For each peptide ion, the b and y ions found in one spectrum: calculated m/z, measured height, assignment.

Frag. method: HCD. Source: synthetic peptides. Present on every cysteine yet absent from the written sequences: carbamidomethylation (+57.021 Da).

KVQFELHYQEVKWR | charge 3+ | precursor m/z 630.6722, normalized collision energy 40
175.119 100 y1+
228.171 14 b2+
361.198 26 y2+
441.745 7 b7++
489.293 21 y3+
573.296 28 y8++
588.362 33 y4+
694.359 5 y10++
717.404 35 y5+
745.424 14 b6+
767.894 7 y11++
845.463 53 y6+
882.483 9 b7+
1008.526 67 y7+
1145.585 33 y8+
1258.669 9 y9+

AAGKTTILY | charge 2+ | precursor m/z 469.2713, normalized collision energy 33
143.081 9 b2+
182.081 100 y1+
200.103 1 b3+
295.165 19 y2+
328.198 6 b4+
429.246 6 b5+
530.293 20 b6+
643.377 50 b7+
756.461 10 b8+
795.461 5 y7+

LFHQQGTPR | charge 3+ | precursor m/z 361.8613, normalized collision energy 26
136.589 2 y2++
175.119 28 y1+
272.172 47 y2+
373.219 10 y3+
398.219 11 b3+
412.212 54 y7++
430.241 38 y4+
485.746 100 y8++
526.277 5 b4+
558.299 22 y5+
686.358 58 y6+

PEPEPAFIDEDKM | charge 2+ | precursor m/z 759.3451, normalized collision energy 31
150.058 4 y1+
227.103 100 b2+
278.153 8 y2+
324.155 5 b3+
393.180 5 y3+
453.198 10 b4+
522.223 5 y4+
533.250 33 y9++
621.288 2 b6+
637.250 13 y5+
646.297 36 y11++
750.334 15 y6+
768.356 4 b7+
881.440 3 b8+
897.402 11 y7+
968.439 5 y8+
1065.492 62 y9+
1194.535 4 y10+
1240.537 2 b11+
1291.588 48 y11+
1420.630 2 y12+